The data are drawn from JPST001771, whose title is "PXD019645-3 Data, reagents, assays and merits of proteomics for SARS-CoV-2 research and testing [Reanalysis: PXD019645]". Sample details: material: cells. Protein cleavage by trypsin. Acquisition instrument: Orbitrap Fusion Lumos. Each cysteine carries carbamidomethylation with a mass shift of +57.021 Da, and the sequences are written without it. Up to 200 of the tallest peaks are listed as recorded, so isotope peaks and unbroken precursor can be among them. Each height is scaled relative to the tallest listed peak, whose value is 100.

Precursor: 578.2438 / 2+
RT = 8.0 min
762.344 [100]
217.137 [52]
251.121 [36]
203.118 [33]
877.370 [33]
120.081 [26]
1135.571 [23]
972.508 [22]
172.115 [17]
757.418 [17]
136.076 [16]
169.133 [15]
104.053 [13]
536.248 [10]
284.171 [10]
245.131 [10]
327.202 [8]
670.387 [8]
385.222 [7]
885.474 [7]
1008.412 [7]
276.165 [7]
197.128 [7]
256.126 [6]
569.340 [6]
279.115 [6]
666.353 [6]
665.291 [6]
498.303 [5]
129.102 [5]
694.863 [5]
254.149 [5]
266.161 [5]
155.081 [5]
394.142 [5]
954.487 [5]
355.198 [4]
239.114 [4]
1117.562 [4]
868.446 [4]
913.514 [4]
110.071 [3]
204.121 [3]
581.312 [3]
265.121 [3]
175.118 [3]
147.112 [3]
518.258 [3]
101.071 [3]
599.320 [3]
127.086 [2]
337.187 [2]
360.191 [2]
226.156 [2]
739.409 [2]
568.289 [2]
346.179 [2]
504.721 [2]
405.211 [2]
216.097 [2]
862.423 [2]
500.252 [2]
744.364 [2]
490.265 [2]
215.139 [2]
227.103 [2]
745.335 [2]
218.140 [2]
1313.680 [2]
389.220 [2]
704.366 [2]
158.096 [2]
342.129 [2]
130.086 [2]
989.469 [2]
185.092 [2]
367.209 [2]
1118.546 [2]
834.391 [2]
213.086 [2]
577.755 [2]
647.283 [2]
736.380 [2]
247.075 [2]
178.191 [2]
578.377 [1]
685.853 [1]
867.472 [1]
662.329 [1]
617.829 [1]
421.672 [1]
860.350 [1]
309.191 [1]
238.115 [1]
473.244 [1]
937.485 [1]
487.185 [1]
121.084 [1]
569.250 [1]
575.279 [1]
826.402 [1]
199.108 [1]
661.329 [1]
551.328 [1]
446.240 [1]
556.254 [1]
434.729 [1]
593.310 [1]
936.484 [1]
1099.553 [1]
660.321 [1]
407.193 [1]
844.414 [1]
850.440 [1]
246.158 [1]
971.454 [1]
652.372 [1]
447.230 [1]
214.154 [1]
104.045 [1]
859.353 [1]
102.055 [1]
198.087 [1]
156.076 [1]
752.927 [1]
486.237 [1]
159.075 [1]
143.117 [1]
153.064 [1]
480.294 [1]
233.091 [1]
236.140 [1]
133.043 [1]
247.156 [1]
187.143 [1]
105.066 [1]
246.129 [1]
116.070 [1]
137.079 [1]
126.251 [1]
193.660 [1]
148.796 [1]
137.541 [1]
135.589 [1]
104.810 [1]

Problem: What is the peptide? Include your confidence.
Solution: {"FMDPEMETR": "99%"}

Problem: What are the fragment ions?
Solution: {"175.12": "y1", "276.17": "y2", "405.21": "y3", "536.25": "y4", "665.29": "y5", "762.34": "y6", "877.37": "y7", "1008.41": "y8", "279.12": "b2", "394.14": "b3", "647.28": "y5-H2O", "859.35": "y7-H2O", "860.35": "y7-NH3", "251.12": "a2", "342.13": "internal DPE", "487.19": "internal PEME", "102.06": "Imm-E", "104.05": "Imm-M", "120.08": "Imm-F", "121.08": "Imm-F isotope"}

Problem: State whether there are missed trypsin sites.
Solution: No site was missed.

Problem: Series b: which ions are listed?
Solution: b2 and b3.

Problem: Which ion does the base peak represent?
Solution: m/z 762.344 is identified as y6, representing the last 6 residues (PEMETR), charge 1+.

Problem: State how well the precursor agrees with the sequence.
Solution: By calculation the m/z is 578.2441, which means an error of -0.5 ppm.